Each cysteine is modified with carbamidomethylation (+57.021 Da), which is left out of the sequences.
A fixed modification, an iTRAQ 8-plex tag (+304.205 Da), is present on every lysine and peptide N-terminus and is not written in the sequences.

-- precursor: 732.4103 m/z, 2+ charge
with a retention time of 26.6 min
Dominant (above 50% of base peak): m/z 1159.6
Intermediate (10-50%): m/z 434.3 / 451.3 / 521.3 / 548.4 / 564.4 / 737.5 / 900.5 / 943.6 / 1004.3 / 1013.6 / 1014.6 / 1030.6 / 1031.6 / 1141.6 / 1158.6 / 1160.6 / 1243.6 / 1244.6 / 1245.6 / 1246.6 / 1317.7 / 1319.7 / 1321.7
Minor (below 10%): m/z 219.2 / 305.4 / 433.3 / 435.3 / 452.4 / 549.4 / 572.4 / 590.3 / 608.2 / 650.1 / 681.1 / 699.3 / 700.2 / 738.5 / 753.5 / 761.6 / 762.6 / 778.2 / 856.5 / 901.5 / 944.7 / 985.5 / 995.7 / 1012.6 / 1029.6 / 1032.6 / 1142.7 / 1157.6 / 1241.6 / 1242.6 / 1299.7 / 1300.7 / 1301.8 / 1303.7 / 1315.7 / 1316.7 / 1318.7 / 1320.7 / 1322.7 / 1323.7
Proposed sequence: ESSEYLK
Probability correct: 99%
Lower-ranked matches: none
Modified residues: only the fixed ones
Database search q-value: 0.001
Source protein: Clustered mitochondria protein homolog (Cluh, A0A0U1RRV5)
Location: 1229-1235
Residues whose order the peaks leave open: none
Fragment ions: 451.3 [y1] | 564.4 [y2] | 856.5 [y4] | 943.6 [y5] | 1030.6 [y6] | 434.3 [b1] | 521.3 [b2] | 737.5 [b4] | 900.5 [b5] | 1013.6 [b6] | 433.3 [y1-H2O] | 1012.6 [y6-H2O] | 590.3 [b3-H2O] | 995.7 [b6-H2O] | 435.3 [b1 13C] | 452.4 [y1 13C] | 738.5 [b4 13C] | 901.5 [b5 13C] | 944.7 [y5 13C] | 1014.6 [b6 13C] | 1031.6 [y6 13C]

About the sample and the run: The analysed material came from Rattus rattus. Conditions of this sample: material: INS-1E insulinoma cells; strain: INS-1E. The protein sample was treated with trypsin for digestion. These are CID spectra acquired on LTQ Orbitrap Velos. The fragment scans are low resolution (about ±0.5 m/z).